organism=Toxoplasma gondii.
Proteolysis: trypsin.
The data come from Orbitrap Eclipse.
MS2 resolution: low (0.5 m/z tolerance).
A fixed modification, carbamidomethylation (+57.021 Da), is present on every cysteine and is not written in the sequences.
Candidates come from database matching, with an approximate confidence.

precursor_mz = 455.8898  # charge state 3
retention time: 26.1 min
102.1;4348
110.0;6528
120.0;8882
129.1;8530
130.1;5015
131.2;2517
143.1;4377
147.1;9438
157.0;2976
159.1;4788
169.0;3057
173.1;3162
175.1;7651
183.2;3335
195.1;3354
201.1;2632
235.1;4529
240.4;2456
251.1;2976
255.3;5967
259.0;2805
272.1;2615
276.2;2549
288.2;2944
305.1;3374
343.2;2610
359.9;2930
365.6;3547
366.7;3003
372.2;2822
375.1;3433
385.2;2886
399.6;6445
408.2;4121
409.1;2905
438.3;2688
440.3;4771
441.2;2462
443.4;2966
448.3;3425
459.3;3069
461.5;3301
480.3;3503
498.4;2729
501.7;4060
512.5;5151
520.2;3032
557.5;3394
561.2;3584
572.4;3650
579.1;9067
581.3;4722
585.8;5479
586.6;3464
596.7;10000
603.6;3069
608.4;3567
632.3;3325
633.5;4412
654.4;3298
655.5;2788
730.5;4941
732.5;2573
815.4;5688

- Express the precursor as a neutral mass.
  1364.648 Da, where the mass equals 3 times (m/z − 1.00728).

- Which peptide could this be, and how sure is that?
  SSASFAPHTFASR
Certainty: confident, 99%
Other contenders: none

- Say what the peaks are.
  596.7 [y11++ or b12++], 147.1 [a2], 120.0 [imm(F)], 175.1 [y1 or b2], 110.0 [imm(H)], 815.4 [y7], 581.3 [y5], 408.2 [y7++], 561.2 [y10++], 480.3 [y4 or b5], 157.0 [b2-H2O or y1-H2O], 359.9 [y6++], 276.2 [b6++]